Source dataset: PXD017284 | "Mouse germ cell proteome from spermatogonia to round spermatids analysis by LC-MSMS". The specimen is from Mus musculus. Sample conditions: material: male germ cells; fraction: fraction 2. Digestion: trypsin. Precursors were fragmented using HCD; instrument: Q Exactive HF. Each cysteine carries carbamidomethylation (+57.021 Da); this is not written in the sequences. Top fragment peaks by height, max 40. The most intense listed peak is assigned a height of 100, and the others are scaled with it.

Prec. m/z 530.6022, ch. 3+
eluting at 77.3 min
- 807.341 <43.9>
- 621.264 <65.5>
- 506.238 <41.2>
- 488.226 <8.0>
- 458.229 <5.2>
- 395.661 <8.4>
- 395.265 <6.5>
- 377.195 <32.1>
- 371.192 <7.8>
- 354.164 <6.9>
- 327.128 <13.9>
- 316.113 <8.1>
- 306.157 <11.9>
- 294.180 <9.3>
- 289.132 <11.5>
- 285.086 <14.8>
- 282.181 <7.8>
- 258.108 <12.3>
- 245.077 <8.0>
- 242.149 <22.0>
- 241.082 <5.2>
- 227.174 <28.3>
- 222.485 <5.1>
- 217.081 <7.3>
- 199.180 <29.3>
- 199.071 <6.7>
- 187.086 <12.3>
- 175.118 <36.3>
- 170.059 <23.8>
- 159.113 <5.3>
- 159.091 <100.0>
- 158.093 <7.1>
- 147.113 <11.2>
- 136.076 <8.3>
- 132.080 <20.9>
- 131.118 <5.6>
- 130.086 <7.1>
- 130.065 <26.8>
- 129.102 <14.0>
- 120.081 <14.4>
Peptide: LLIQESVWDEAMR (very high, 99%)
Modified residues: none
Chemical formula: C70H112N18O22S
Theoretical neutral mass: 1588.7919 Da
Precursor mass error: -4.5 ppm
Explained intensity: 69%
Cleavages seen: 7 of 12
Protein match: Aldehyde dehydrogenase family 16 member A1 (Aldh16a1, Q571I9)
Neutral mass: 1588.785 Da
Peaks accounted for:
- 807.341 <43.9> = y6+
- 621.264 <65.5> = y5+
- 506.238 <41.2> = y4+
- 488.226 <8.0> = y4-H2O+
- 458.229 <5.2> = ?
- 395.661 <8.4> = y6-NH3++
- 395.265 <6.5> = ?
- 377.195 <32.1> = y3+
- 371.192 <7.8> = IQE internal
- 354.164 <6.9> = ?
- 327.128 <13.9> = ?
- 316.113 <8.1> = DEA internal
- 306.157 <11.9> = y2+
- 294.180 <9.3> = ?
- 289.132 <11.5> = y2-NH3+
- 285.086 <14.8> = ?
- 282.181 <7.8> = ?
- 258.108 <12.3> = QE internal
- 245.077 <8.0> = DE internal
- 242.149 <22.0> = IQ internal
- 241.082 <5.2> = ?
- 227.174 <28.3> = b2+
- 222.485 <5.1> = ?
- 217.081 <7.3> = ES internal
- 199.180 <29.3> = a2+
- 199.071 <6.7> = ES-H2O internal
- 187.086 <12.3> = ?
- 175.118 <36.3> = y1+
- 170.059 <23.8> = ?
- 159.113 <5.3> = ?
- 159.091 <100.0> = immonium W
- 158.093 <7.1> = y1-NH3+
- 147.113 <11.2> = ?
- 136.076 <8.3> = ?
- 132.080 <20.9> = ?
- 131.118 <5.6> = ?
- 130.086 <7.1> = ?
- 130.065 <26.8> = ?
- 129.102 <14.0> = ?
- 120.081 <14.4> = ?